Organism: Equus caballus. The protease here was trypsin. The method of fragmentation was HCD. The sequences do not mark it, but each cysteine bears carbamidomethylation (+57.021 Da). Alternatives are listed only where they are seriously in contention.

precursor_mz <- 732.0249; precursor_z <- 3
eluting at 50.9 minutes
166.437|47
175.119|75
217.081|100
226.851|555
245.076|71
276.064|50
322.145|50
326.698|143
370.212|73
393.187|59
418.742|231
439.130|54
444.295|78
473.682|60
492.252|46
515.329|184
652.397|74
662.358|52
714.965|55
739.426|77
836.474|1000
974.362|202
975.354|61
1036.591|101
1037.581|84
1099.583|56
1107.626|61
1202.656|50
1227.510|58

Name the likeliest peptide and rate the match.
DEYKDCYLASIPSHAVVAR (very strong)

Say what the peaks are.
y1: 175.119
a2: 217.081
b2: 245.076
internal DC: 276.064
y6++: 326.698
y7++: 370.212
internal PSHA: 393.187
y8++: 418.742
internal DCY: 439.130
y4: 444.295
y5: 515.329
y6: 652.397
y7: 739.426
y8: 836.474
b7: 974.362
y10: 1036.591
y11: 1107.626
b10-H2O: 1227.510

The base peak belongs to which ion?
m/z 836.474 is due to y8, that is, the last 8 residues (PSHAVVAR), charge 1+.

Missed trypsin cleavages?
The enzyme failed to cut after K4, giving a count of 1.